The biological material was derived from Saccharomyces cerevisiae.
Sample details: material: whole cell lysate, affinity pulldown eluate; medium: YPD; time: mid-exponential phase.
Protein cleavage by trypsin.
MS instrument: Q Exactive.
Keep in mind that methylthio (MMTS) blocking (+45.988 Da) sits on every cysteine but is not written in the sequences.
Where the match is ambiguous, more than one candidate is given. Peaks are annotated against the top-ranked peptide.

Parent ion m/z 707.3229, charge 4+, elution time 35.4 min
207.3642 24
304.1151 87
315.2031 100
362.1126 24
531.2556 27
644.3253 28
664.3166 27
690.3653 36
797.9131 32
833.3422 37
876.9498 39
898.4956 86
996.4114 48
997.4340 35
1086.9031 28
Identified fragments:
  304.1151 DTS internal
  315.2031 y3+
  797.9131 y15++
  876.9498 y17++
  898.4956 y8+
Leading candidate: M[+15.9949]TDTSSSSSSSSASSVSAHQPTQEKPAK, low, 60%; else none of these, low, 40%
Neutral mass: 2825.262 Da